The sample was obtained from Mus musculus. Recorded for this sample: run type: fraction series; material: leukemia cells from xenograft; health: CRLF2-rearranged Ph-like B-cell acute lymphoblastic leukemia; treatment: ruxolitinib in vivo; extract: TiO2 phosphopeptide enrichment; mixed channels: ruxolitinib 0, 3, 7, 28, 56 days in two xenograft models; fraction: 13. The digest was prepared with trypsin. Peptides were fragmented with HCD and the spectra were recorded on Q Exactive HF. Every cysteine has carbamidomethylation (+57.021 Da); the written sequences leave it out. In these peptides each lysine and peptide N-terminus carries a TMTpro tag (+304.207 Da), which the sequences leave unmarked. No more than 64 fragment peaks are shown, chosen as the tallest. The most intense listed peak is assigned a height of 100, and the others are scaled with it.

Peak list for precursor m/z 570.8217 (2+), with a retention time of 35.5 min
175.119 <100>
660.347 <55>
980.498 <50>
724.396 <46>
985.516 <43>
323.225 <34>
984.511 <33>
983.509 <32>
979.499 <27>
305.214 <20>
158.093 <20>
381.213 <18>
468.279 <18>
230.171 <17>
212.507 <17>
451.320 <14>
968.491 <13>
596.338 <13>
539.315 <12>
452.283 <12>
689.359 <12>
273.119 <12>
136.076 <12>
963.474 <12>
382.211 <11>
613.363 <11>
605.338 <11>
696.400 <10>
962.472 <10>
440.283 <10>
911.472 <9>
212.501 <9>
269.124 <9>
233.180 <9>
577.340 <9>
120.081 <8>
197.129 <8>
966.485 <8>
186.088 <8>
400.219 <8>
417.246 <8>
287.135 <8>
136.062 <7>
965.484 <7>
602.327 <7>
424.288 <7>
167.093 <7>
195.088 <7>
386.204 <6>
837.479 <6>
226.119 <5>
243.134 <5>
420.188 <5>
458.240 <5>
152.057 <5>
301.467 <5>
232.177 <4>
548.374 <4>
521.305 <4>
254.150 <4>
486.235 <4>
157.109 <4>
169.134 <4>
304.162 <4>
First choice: FSGQIER
Confidence: 0.99
Modifications: only the fixed ones
Taxon: Mus musculus
Precursor neutral mass: 1139.629 Da
Fragment annotation: 120.081 (imm. F), 157.109 (y1-H2O), 158.093 (y1-NH3), 175.119 (y1), 273.119 (internal SGQ), 287.135 (y2-NH3), 304.162 (y2), 305.214 (intact tag), 386.204 (internal SGQI), 400.219 (y3-NH3), 417.246 (y3), 424.288 (a1), 452.283 (b1), 521.305 (b2-H2O), 539.315 (b2), 596.338 (b3), 602.327 (y5), 689.359 (y6), 696.400 (a4), 724.396 (b4), 837.479 (b5)